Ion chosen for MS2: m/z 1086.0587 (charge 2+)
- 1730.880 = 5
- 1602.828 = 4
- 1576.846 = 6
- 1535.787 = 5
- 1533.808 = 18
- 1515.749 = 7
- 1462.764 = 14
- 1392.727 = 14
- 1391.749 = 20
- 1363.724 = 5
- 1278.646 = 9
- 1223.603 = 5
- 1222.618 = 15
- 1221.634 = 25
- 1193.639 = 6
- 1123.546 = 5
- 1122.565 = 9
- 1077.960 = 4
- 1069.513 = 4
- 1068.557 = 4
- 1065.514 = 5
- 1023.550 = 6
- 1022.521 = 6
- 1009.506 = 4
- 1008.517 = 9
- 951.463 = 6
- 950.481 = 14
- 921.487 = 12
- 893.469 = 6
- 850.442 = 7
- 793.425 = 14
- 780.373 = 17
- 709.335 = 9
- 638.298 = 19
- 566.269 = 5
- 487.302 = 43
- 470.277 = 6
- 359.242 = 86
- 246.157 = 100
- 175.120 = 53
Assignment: AGESVLVHGASGGVGLAAC[Trioxidation]QIAR
Conf.: fairly confident, 90%
Mods: trioxidation on C19
Molecular formula: C89H151N29O32S
Calculated monoisotopic mass: 2170.0801 Da
Precursor error: +10.5 ppm
From protein: Quinone oxidoreductase (CRYZ, Q08257)
Protein positions: 148-170
Protein's organism: Homo sapiens
Measured neutral mass: 2170.103 Da
Marked peaks: 175.120 = y1, 246.157 = y2, 359.242 = y3, 487.302 = y4, 638.298 = y5, 709.335 = y6, 780.373 = y7, 893.469 = y8, 950.481 = y9, 1515.749 = y16, 793.425 = b8, 850.442 = b9, 921.487 = b10, 1008.517 = b11, 1122.565 = b13, 1221.634 = b14, 1278.646 = b15, 1391.749 = b16, 1462.764 = b17, 1533.808 = b18, 470.277 = y4-NH3, 1193.639 = a14

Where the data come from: The sample was obtained from Homo sapiens. Sample details: material: kidney biopsy, formalin-fixed paraffin-embedded; clinical group: focal segmental glomerulosclerosis (children). Enzyme used for proteolysis: trypsin. The instrument was Q Exactive HF, and the fragmentation method was HCD.